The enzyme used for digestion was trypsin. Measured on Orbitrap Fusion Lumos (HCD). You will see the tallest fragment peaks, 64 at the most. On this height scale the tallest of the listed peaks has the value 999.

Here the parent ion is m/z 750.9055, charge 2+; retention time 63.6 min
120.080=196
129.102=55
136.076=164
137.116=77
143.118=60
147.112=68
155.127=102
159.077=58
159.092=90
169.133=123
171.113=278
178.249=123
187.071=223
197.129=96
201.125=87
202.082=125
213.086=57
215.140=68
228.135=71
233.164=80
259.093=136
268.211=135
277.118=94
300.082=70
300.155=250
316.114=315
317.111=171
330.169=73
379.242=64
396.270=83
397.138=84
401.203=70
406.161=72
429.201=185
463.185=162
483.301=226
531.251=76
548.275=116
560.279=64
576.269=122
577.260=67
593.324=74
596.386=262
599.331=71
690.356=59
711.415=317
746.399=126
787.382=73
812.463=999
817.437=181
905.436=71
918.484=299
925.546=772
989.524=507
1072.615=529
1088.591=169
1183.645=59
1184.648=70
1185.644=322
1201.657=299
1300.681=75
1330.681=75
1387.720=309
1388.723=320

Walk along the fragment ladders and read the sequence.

The uncharged mass of the precursor at m/z 750.9055 (2+) is 1499.796 Da.

With water plus a proton (19.018) as the starting point, the y ladder from the C-terminus reads:
y1 155.127: +136.109 = K(+8.01)
y2 268.211: +113.084 = L/I
y3 396.270: +128.059 = Q
y4 483.301: +87.031 = S
y5 596.386: +113.085 = L/I
y6 711.415: +115.029 = D
y7 812.463: +101.048 = T
y8 925.546: +113.083 = L/I
y9 1072.615: +147.069 = F
y10 1201.657: +129.042 = E
y? 1387.720: +186.063 = a gap that fits W, or A + D, or E + G (order open)
Subtracting the last y ion from MH+: 113.08 = L/I

With a proton (1.007) as the starting point, the b ladder from the N-terminus reads:
b2 171.113: +170.106 = a gap that fits A + V, or G + L/I (order open)
b3 300.155: +129.042 = E
b4 429.201: +129.046 = E
b5 576.269: +147.068 = F

From b 171.113, y 1387.720 and the neutral mass: 57.02 = G

The peptide assignment is IGEEFLTDLSQLK[Label:13C(6)15N(2)], for which the calculated mass is 1499.796 Da. The masses do not tell L from I, so that choice is not read from the ladders.

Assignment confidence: 99%
Fragment matches:
immonium F: 120.08
y1-18: 137.12
a2: 143.12
y1: 155.13
internal GE-28: 159.08
b2: 171.11
internal GE: 187.07
internal LT-18: 197.13
internal LS: 201.13
internal LT: 215.14
internal EE: 259.09
y2: 268.21
internal EF: 277.12
b3: 300.16
internal GEE: 316.11
internal LTD: 330.17
y3-17: 379.24
y3: 396.27
a4: 401.20
internal EEF: 406.16
b4: 429.20
internal GEEF: 463.19
y4: 483.30
a5: 548.28
b5: 576.27
y5: 596.39
y6: 711.42
y7: 812.46
y8: 925.55
y9: 1072.62
y10-18: 1183.65
y10-18 isotope: 1184.65
y10: 1201.66
y12: 1387.72
y12 isotope: 1388.72